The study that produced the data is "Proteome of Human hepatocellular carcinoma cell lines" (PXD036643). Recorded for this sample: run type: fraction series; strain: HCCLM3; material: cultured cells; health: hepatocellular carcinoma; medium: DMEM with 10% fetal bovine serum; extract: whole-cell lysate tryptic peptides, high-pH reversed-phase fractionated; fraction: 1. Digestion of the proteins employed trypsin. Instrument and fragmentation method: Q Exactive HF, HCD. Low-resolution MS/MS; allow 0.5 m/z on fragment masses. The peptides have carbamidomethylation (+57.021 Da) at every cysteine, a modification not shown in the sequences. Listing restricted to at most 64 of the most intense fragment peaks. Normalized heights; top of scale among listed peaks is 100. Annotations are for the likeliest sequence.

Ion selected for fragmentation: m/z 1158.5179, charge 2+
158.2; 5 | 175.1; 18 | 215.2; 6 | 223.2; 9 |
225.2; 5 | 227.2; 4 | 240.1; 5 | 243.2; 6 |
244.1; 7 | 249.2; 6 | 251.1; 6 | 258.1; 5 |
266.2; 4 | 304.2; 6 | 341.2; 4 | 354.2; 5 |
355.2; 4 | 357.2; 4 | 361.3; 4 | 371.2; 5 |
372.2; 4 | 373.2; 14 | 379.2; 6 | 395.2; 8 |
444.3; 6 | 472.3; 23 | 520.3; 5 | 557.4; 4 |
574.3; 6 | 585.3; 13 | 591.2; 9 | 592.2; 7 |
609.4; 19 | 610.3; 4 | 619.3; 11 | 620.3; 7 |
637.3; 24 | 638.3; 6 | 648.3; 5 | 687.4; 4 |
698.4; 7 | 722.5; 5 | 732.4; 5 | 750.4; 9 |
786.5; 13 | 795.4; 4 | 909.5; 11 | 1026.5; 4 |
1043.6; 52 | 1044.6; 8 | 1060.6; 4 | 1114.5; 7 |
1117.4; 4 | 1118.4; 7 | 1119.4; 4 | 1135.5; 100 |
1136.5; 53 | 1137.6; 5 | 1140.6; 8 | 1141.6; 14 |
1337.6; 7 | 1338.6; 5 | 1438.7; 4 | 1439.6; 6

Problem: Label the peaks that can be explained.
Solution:
  158.2 y1-NH3
  175.1 y1
  215.2 a2
  225.2 b2-H2O
  243.2 b2
  304.2 y2
  354.2 b3-H2O
  372.2 b3
  472.3 a4
  520.3 y4
  591.2 b10++
  609.4 a5
  619.3 b5-H2O
  637.3 b5
  638.3 b5 13C
  648.3 y5
  722.5 a6
  732.4 b6-H2O
  750.4 b6
  795.4 y6
  909.5 y7
  1117.4 y9-H2O
  1135.5 y9
  1136.5 y9 13C
  1337.6 y11
  1338.6 y11 13C
  1438.7 y12

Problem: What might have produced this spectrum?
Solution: ELEQHIQTSDPENFQSEER
Confidence in the match: 99%
Not ruled out: n/a

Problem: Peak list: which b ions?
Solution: b2, b3, b5, b6 and b10.